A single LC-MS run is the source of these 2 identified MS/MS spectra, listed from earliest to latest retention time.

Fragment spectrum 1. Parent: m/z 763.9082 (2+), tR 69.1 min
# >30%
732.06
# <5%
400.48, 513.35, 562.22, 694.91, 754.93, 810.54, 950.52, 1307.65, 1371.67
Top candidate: (+229.16)-GLLGM(+15.99)C(+45.99)VGEK(+229.16) (prob. 90%)
PTMs: a TMT 6/10/11-plex tag on the N-terminus, oxidation on M5, methylthio (MMTS) blocking on C6 and a TMT 6/10/11-plex tag on K10 | Molecular formula: C59[13C]8H117N13[15N]2O18S3 | Cleavages seen: 1 of 9 | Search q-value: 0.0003 | Protein's organism: Homo sapiens
Labelled peaks: parent-H2O(2+) 754.93; b(3) 513.35

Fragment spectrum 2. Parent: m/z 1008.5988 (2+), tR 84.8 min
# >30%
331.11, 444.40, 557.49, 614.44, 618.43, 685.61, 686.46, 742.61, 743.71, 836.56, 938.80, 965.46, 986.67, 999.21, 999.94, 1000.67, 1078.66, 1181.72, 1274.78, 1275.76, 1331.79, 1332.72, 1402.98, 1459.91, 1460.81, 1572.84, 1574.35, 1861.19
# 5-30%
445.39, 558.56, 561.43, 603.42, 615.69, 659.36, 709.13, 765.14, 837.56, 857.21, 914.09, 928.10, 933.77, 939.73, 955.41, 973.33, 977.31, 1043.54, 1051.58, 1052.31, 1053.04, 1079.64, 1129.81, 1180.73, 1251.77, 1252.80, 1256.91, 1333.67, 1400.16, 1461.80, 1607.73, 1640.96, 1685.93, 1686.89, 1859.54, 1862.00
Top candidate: (+229.16)-TILGAGPVLEAFGNAK(+229.16) (prob. 99%)
PTMs: a TMT 6/10/11-plex tag on the N-terminus and a TMT 6/10/11-plex tag on K16 | Molecular formula: C87[13C]8H156N20[15N]2O25 | Cleavages seen: 13 of 15 | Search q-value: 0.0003 | Protein's organism: Homo sapiens
Labelled peaks: b(4) 614.44; y(11) 1331.79; b(3) 557.49; b(5) 685.61; y(11)+i 1332.72; parent-H2O(2+) 999.94; y(6) 836.56; y(7) 965.46; y(10) 1274.78; b(2) 444.40; y(4) 618.43; b(6) 742.61; y(14) 1572.84; y(13) 1459.91; y(10)+i 1275.76; b(5)+i 686.46; y(8) 1078.66; y(12) 1402.98; b(10) 1180.73; b(3)+i 558.56; y(3) 561.43; y(6)+i 837.56; y(8)+i 1079.64; y(15) 1685.93; b(9) 1051.58; b(15) 1640.96; b(11) 1251.77; b(2)+i 445.39; y(15)+i 1686.89

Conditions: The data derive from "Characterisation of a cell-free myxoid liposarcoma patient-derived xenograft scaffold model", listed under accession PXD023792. Sample: Homo sapiens. The study builds a cell-free 3D model of myxoid liposarcoma by decellularising patient-derived xenograft tumours grown in nude mice. Mass spectrometry characterised the protein composition of the scaffolds (four replicates), which were then repopulated with sarcoma cells with or without FUS::DDIT3 expression and studied by RNA sequencing. Recorded for this sample: material: decellularised tumour scaffold; clinical group: myxoid liposarcoma. Digestion enzyme: trypsin. The instrument was Orbitrap Fusion, and the fragmentation method was CID. Fragment masses are of low resolution, good to about 0.5 m/z.